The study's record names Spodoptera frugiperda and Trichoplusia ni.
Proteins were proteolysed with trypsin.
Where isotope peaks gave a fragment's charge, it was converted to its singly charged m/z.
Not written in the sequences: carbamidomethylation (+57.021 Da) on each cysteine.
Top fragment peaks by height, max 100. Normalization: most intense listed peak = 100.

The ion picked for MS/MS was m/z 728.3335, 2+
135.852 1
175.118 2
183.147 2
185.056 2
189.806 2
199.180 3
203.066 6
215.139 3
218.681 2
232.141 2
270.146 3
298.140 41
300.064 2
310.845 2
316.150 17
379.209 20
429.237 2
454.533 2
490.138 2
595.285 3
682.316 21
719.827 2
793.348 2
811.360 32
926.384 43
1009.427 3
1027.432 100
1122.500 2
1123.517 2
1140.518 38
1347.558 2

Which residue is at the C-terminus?
R, arginine.

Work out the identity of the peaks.
175.12: y1, 232.14: y2, 379.21: y3, 595.29: y5, 682.32: y6, 811.36: y7, 926.38: y8, 1027.43: y9, 1140.52: y10, 203.07: b2, 316.15: b3, 429.24: b4, 793.35: y7-H2O, 1009.43: y9-H2O, 1122.50: y10-H2O, 185.06: b2-H2O, 298.14: b3-H2O, 719.83: p-NH3++, 215.14: internal LT

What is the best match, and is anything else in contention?
DSLLTDESTDFGR
Confidence in the match: 99%

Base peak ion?
m/z 1027.432 = y9; the last 9 residues (TDESTDFGR), charge 1+.

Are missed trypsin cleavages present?
No, none.

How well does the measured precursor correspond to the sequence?
Theoretical m/z = 728.3335, thus error = 0.0 ppm.

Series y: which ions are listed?
y1, y2, y3, y5, y6, y7, y8, y9 and y10.